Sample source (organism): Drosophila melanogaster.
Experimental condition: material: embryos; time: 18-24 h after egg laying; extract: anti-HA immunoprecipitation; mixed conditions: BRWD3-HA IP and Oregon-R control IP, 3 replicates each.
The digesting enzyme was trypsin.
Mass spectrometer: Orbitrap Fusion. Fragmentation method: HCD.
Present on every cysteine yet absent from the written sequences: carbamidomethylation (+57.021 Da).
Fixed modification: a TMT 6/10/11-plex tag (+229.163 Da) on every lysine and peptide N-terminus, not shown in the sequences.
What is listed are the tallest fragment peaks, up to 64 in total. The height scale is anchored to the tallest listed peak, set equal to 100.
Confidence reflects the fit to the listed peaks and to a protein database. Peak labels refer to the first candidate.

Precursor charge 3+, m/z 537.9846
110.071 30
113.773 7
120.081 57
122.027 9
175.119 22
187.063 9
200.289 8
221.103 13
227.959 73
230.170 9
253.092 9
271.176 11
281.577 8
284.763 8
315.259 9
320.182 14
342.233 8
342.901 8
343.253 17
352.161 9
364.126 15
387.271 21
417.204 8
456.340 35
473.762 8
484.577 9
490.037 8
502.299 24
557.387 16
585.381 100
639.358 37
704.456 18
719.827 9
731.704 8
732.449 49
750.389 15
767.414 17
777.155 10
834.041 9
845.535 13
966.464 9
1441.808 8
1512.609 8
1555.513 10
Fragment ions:
175.119: y1
387.271: y3
502.299: y4
639.358: y5
320.182: y5++
767.414: y6
343.253: b1
456.340: b2
585.381: b3
732.449: b4
845.535: b5
271.176: y2-NH3
750.389: y6-NH3
315.259: a1
557.387: a3
704.456: a4
253.092: internal-HD
352.161: internal-HDV
110.071: immonium H
120.081: immonium F
230.170: tag ion
Match: LLEFLQHDVIR (prob. 0.99)
PTMs: only the fixed ones
Elemental formula: C72[13C]4H123N18[15N]O19
Calculated monoisotopic mass: 1610.9347 Da
Intensity explained: 66%
Bond coverage: 9 of 10
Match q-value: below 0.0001
From protein: Probable arginine--tRNA ligase, cytoplasmic (ArgRS, Q9VXN4)
Stretches of unproven order: V9-I10